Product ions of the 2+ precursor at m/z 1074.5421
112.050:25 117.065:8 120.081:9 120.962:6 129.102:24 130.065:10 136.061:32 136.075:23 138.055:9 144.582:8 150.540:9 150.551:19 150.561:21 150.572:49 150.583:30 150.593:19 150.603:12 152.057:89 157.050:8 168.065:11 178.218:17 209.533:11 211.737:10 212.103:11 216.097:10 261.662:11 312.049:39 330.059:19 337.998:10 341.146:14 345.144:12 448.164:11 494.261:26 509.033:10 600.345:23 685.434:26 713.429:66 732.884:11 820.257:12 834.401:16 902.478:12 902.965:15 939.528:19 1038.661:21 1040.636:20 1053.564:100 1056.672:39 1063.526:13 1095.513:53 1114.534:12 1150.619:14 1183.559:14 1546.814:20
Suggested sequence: TSRLAALPENPPAIDWAYY
Certainty: fairly confident
Close rivals: n/a
PTMs: none | Elemental formula: C100H146N24O29 | Error: +0.4 ppm | Explained intensity: 36% | Backbone bonds with an ion: 7 of 18 | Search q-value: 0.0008 | Protein: ATP synthase peripheral stalk subunit d, mitochondrial (ATP5PD, O75947) | Taxon: Homo sapiens | Precursor neutral mass: 2147.070 Da | Residues the ladder does not order: T1-A6, P8-E9, P12-D15, W16-A17
Peak assignments:
345.144  y2 +YY
1095.513  y9
600.345  b6
713.429  b7 +L
939.528  b9 +PE
1053.564  b10 +N
1150.619  b11 +P
1546.814  b15
902.478  b17²⁺ +WA
685.434  a7
341.146  PEN internal
494.261  PPAID internal
136.075  Imm-Y

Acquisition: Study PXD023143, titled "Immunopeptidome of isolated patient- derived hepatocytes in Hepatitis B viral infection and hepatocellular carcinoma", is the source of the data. The sample originates from Homo sapiens. Recorded for this sample: extract: HLA-I bound peptides (immunoprecipitation). The samples were not digested with a protease. Note that the data were acquired on Orbitrap Fusion Lumos with HCD fragmentation.